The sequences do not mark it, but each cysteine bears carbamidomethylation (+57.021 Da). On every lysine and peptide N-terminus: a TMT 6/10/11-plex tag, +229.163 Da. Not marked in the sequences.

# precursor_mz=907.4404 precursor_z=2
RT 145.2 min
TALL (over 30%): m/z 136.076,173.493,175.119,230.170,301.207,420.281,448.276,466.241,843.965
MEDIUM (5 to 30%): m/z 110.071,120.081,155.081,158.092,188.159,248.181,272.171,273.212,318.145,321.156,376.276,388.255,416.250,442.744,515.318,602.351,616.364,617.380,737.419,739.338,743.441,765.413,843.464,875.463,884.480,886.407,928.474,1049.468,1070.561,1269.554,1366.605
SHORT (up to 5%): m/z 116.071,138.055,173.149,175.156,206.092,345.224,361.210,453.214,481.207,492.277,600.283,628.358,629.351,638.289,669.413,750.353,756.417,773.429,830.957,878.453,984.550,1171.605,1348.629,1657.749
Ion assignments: 175.119 -> y1 +R; 466.241 -> y4 +GAY; 638.289 -> y6 +GD; 739.338 -> y7 +T; 886.407 -> y8 +F; 1049.468 -> y9 +Y; 1269.554 -> y11 +GY; 1366.605 -> y12 +P; 301.207 -> b1 +A; 448.276 -> b2 +F; 602.351 -> b4 +PG; 765.413 -> b5 +Y; 928.474 -> b6 +Y; 1348.629 -> b10; 158.092 -> y1-NH3; 321.156 -> y2-NH3; 273.212 -> a1; 420.281 -> a2; 737.419 -> a5; 155.081 -> internal-PG; 318.145 -> internal-PGY; 481.207 -> internal-PGYY; 120.081 -> immonium F; 136.076 -> immonium Y; 230.170 -> tag ion
Peptide matches:
  AFPGYYFTGDGAYR, 99%
Modifications: only the fixed ones
Chemical formula: C84[13C]4H117N18[15N]O23
Calculated mass: 1812.8674 Da
Error: -0.6 ppm
Matched intensity: 64%
Bond coverage: 10 of 13
Order not shown by the fragments: G9-D10, G11-Y13

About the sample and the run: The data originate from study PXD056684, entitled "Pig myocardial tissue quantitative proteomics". The sample material stems from Sus scrofa domesticus. Conditions of this sample: strain: Large White; material: myocardial tissue. The peptides result from digestion with trypsin. Tandem mass spectra were obtained on Orbitrap Fusion by means of HCD fragmentation.